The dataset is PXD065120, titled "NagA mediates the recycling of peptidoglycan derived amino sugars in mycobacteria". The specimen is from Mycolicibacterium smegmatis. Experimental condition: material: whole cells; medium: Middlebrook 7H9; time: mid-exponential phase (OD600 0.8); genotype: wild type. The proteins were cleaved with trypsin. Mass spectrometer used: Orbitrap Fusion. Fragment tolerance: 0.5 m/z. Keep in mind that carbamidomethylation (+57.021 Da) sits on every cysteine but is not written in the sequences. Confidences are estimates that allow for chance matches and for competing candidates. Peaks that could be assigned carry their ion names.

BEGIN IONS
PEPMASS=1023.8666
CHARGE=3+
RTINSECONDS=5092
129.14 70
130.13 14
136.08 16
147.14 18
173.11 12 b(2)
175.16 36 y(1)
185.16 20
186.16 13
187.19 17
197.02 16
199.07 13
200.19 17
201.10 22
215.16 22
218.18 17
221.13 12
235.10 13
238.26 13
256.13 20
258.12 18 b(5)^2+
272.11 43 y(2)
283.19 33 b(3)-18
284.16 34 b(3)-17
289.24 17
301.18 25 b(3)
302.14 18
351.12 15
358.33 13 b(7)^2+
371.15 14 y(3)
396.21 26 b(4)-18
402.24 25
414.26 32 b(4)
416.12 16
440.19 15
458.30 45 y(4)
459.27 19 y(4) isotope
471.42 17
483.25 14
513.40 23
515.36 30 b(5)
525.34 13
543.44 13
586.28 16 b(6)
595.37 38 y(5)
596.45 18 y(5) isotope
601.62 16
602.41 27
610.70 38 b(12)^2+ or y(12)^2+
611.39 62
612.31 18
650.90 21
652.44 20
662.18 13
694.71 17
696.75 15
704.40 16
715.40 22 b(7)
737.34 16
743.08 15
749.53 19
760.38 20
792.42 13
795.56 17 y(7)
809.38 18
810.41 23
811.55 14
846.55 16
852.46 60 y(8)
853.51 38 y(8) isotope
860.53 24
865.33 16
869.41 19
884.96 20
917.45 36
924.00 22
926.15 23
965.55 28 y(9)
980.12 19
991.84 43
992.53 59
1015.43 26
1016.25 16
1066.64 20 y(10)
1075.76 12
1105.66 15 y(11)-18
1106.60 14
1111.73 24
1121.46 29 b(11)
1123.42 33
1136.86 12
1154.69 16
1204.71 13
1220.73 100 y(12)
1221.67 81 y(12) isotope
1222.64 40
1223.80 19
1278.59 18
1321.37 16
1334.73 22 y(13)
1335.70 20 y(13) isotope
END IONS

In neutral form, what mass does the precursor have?
It comes to 3068.578 Da, via (m/z − 1.00728) × 3.

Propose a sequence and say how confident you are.
DGKLTAEDFSGVTISLTNPGTLGTVHSVPR (0.99)

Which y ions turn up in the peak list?
y1, y2, y3, y4, y5, y7, y8, y9, y10, y12 and y13.

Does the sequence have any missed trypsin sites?
1; cleavage was missed after K3.